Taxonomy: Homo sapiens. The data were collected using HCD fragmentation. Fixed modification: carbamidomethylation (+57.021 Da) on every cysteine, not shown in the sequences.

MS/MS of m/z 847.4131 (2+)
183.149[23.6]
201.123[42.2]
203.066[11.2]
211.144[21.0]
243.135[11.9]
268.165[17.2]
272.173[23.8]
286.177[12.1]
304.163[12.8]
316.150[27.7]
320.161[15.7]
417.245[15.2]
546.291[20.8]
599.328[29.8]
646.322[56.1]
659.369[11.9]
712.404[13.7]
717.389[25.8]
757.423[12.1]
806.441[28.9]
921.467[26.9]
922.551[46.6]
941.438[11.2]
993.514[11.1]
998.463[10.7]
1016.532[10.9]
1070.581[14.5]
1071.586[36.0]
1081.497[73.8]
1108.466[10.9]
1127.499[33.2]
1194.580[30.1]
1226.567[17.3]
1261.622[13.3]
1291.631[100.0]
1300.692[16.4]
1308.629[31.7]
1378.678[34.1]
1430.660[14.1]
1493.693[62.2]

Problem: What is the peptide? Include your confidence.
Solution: TVDSPICDFLELQ[Deamidated]R
Match confidence: very strong, 99%

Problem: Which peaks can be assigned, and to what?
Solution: {"y10": 1291.631, "y8": 1081.497, "y12": 1493.693, "y10++": 646.322, "b2": 201.123, "y11": 1378.678, "y9": 1194.580, "y6": 806.441, "b3": 316.150, "y7": 921.467, "int(PI-CO)": 183.149, "int(PI)": 211.144, "y4": 546.291, "y3": 417.245, "y2": 304.163, "int(LE)": 243.135, "y5": 659.369, "int(DS)": 203.066}

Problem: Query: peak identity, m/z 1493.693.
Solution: It is y12 at m/z 1493.693: the last 12 residues (DSPICDFLELQR), charge 1+.